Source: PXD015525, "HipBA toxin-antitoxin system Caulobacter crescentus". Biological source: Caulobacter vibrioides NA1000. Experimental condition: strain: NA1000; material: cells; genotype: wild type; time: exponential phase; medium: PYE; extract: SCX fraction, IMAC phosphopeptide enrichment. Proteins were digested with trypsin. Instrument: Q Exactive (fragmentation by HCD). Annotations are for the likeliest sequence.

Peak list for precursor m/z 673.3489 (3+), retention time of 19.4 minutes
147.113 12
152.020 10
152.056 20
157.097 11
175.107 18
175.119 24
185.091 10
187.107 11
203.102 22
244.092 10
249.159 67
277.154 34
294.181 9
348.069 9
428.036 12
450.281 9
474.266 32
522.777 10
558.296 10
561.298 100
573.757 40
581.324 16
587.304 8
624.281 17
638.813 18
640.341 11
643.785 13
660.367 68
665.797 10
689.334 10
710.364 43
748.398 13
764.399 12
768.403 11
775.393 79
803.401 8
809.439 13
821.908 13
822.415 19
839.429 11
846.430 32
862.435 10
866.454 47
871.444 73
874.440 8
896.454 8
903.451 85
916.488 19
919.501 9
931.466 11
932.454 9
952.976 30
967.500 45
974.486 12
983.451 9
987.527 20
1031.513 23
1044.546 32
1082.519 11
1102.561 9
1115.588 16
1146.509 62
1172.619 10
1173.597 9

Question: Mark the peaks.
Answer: y1 = 175.12, internal VS = 187.11, internal GAD = 244.09, a2 = 249.16, b2 = 277.15, y4 = 474.27, b10²⁺ = 522.78, b11²⁺ = 558.30, y5 = 561.30, y6 = 660.37, b6 = 748.40, y16²⁺ = 764.40, y7 = 775.39, y17²⁺ = 821.91, y17²⁺ M+1 = 822.42, y8 = 846.43, y18-H2O²⁺ = 862.44, y18²⁺ = 871.44, y9 = 903.45, b8 = 916.49, y19²⁺ = 952.98, y10 = 974.49, b9 = 987.53, y11 = 1031.51, b10 = 1044.55, b11 = 1115.59

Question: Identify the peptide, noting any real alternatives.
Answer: IYVDRTPAAGAGADVSGIER (99%)

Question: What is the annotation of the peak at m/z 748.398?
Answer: The signal at m/z 748.398 is annotated b6: the first 6 residues (IYVDRT), charge 1+.

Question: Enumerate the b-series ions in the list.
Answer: b2, b6, b8, b9, b10 and b11.